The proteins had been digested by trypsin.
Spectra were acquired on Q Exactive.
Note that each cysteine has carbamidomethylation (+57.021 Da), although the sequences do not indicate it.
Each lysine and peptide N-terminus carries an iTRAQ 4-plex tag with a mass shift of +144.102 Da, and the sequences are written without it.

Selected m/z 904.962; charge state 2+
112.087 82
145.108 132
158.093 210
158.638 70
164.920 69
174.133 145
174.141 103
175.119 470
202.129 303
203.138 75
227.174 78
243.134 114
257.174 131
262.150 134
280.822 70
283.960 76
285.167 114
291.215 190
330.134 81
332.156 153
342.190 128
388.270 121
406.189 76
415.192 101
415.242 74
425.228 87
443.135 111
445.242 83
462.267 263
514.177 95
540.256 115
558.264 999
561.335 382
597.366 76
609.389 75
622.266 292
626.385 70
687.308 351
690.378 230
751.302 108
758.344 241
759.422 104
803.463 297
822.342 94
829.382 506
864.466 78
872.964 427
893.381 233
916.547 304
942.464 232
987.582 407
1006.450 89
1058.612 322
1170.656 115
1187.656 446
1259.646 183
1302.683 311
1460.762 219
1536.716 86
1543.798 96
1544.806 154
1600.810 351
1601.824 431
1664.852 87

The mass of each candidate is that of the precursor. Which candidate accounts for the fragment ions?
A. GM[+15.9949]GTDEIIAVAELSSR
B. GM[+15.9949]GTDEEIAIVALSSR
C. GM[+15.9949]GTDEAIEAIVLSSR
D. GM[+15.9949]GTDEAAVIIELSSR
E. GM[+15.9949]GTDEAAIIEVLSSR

Option E: GM[+15.9949]GTDEAAIIEVLSSR. Ion matches (b and y): 11 for A, 11 for B, 14 for C, 15 for D and 19 for E.

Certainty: very high
Annotation:
112.087,immonium R-NH3
145.108,tag ion
158.093,y1-NH3
174.133,a1
175.119,y1
202.129,b1
227.174,int. II
243.134,int. IE
262.150,y2
285.167,b2-CH4SO
332.156,y3-NH3
342.190,b3-CH4SO
406.189,b3
445.242,y4-NH3
462.267,y4
558.264,b5-CH4SO
561.335,y5
622.266,b5
687.308,b6-CH4SO
690.378,y6
751.302,b6
758.344,b7-CH4SO
803.463,y7
822.342,b7
829.382,b8-CH4SO
872.964,p-CH4SO^2
893.381,b8
916.547,y8
942.464,b9-CH4SO
987.582,y9
1006.450,b9
1058.612,y10
1170.656,y11-NH3
1187.656,y11
1302.683,y12
1460.762,b13
1543.798,y15-CH4SO
1544.806,y15-CH4SO M+1